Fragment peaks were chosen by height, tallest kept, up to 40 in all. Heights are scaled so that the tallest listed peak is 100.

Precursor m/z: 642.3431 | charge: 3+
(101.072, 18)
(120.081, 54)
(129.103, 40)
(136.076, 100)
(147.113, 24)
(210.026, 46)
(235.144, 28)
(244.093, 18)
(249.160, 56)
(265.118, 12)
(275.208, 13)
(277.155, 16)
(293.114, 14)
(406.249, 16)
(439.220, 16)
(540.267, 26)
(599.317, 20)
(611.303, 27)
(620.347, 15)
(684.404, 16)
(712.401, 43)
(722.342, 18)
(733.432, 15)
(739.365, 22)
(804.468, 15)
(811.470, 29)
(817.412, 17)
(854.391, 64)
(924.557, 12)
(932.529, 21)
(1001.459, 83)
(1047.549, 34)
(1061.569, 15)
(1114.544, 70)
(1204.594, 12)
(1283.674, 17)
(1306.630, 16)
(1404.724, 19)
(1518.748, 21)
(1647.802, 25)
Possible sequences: {"EKLNNLVLFDQATYEK": "90%"}
Mods: none
Calculated mass: 1923.9942 Da
Precursor mass error: +6.9 ppm
Intensity explained: 64%
Cleavages seen: 10 of 15
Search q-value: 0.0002
Protein: 40S ribosomal protein S25 (ACA1_069370, L8HF06)
Position in protein: 89-104
Neutral mass: 1924.007 Da
Fragment matches: y1 (147.113) | y3 (439.220) | y4 (540.267) | y5 (611.303) | y6 (739.365) | y7 (854.391) | y8 (1001.459) | y9 (1114.544) | b5 (599.317) | b6 (712.401) | b7 (811.470) | b8 (924.557) | y1-H2O (129.103) | y6-NH3 (722.342) | a6 (684.404) | int. DQ (244.093) | int. TY (265.118) | int. YE (293.114) | imm Q (101.072) | imm F (120.081) | imm Y (136.076)

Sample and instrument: Sample source (organism): Acanthamoeba castellanii str. Neff. Proteomic identification of cyst wall proteins of Acanthamoeba castellanii from purified mature cyst walls. Biological replicates were digested in solution or in gel with trypsin or chymotrypsin and analysed by LC-MS/MS to identify lectin families. The sample: strain: Neff; material: purified mature cyst walls. Digestion protease: trypsin.